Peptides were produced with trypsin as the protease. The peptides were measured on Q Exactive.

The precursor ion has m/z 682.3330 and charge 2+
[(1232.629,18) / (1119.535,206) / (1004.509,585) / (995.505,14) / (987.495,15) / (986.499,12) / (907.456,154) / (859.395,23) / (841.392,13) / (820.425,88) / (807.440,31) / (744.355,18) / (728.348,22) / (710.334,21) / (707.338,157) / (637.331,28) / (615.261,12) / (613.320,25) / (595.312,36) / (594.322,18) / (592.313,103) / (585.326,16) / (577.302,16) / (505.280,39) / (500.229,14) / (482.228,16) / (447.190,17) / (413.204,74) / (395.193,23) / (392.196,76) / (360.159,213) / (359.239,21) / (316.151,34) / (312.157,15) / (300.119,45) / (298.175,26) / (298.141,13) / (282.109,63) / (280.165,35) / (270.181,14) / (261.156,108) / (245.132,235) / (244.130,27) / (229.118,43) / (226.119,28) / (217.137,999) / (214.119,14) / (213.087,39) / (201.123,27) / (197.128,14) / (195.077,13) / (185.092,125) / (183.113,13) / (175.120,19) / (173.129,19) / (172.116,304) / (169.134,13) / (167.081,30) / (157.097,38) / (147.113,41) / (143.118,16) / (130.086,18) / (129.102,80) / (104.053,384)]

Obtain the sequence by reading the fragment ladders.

The 2+ precursor at m/z 682.3330 corresponds to a neutral mass of 1362.651 Da.

Series: y; read from: C-terminus; start: water plus a proton (19.018):
y1 147.113: +128.095 = K
y2 261.156: +114.043 = N
y3 392.196: +131.040 = M
y4 505.280: +113.084 = L/I
y5 592.313: +87.033 = S
y6 707.338: +115.025 = D
y7 820.425: +113.087 = L/I
y8 907.456: +87.031 = S
y9 1004.509: +97.053 = P
y10 1119.535: +115.026 = D
y11 1232.629: +113.094 = L/I
Mass difference, last y ion to MH+: 131.03 = M

The b ladder begins at 1.007 (a proton) and is read from the N-terminus:
b2 245.132: +244.125 = possibly F + P, or L/I + M (order not shown)
b3 360.159: +115.027 = D
b? 859.395: +499.236 = a gap (residues unknown)

MLDPSIDSLMNK matches; calculated mass 1362.652 Da. Caveat: nothing in these steps tells L from I.

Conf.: 0.99
Fragment annotation:
| m/z | ion |
|---|---|
| 104.05 | imm. M |
| 129.10 | y1-H2O+ |
| 130.09 | y1-NH3+ |
| 147.11 | y1+ |
| 157.10 | internal-PS-CO |
| 167.08 | internal-PS-H2O |
| 173.13 | internal-SI-CO |
| 183.11 | internal-SI-H2O |
| 185.09 | internal-PS |
| 201.12 | internal-SI |
| 213.09 | internal-DP |
| 217.14 | a2+ |
| 229.12 | internal-LD |
| 244.13 | y2-NH3+ |
| 245.13 | b2+ |
| 261.16 | y2+ |
| 280.17 | internal-PSI-H2O |
| 282.11 | internal-DPS-H2O |
| 298.14 | internal-SID-H2O |
| 298.18 | internal-PSI |
| 300.12 | internal-DPS |
| 316.15 | internal-SID |
| 360.16 | b3+ |
| 392.20 | y3+ |
| 413.20 | internal-LDPS |
| 447.19 | internal-DSLM |
| 505.28 | y4+ |
| 592.31 | y5+ |
| 613.32 | internal-PSIDSL |
| 707.34 | y6+ |
| 820.43 | y7+ |
| 859.40 | b8+ |
| 907.46 | y8+ |
| 986.50 | y9-H2O+ |
| 1004.51 | y9+ |
| 1119.54 | y10+ |
| 1232.63 | y11+ |